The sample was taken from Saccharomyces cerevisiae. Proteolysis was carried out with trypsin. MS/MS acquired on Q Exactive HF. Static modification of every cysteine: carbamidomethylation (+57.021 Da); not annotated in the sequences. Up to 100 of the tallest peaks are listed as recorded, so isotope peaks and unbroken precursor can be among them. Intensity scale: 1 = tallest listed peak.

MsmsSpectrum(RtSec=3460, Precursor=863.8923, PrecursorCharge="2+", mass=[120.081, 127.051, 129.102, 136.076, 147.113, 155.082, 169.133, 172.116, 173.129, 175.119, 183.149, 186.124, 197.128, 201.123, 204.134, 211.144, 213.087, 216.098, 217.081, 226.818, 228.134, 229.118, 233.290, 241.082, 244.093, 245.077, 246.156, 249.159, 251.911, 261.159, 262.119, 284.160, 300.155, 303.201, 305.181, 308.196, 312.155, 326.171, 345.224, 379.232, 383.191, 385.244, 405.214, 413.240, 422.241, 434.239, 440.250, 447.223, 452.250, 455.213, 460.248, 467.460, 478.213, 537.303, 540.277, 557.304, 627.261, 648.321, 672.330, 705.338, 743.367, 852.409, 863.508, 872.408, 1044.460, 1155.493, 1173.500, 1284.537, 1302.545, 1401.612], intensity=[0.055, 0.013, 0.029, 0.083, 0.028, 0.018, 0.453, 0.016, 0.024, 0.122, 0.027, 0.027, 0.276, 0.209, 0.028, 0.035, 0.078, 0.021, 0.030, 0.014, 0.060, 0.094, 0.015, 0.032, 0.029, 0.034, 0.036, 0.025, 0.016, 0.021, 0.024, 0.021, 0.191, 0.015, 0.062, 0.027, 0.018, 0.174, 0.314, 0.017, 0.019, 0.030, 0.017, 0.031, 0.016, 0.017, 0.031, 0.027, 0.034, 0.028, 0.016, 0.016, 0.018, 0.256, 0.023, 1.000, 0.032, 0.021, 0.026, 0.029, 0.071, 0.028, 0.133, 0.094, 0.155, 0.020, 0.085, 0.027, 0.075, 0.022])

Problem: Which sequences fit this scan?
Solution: {"DIPVEEGDEADPDVAR": "high, 99%"}

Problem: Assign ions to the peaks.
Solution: [(175.119, "y1+ +R"), (246.156, "y2+ +A"), (345.224, "y3+ +V"), (460.248, "y4+ +D"), (557.304, "y5+ +P"), (672.330, "y6+ +D"), (743.367, "y7+ +A"), (872.408, "y8+ +E"), (1044.460, "y10+ +GD"), (1173.500, "y11+ +E"), (1302.545, "y12+ +E"), (1401.612, "y13+ +V"), (229.118, "b2+ +DI"), (326.171, "b3+ +P"), (540.277, "y5-NH3+"), (1155.493, "y11-H2O+"), (1284.537, "y12-H2O+"), (201.123, "a2+"), (169.133, "int(PV-CO)"), (183.149, "int(IP-CO)"), (197.128, "int(PV)"), (211.144, "int(IP)"), (213.087, "int(DP)"), (217.081, "int(DE-CO)"), (245.077, "int(DE)"), (312.155, "int(PDV)"), (383.191, "int(PDVA)"), (455.213, "int(PVEE)"), (627.261, "int(PVEEGD)")]

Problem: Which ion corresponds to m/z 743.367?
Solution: m/z 743.367 corresponds to y7+, i.e. the last 7 residues (ADPDVAR), charge 1+.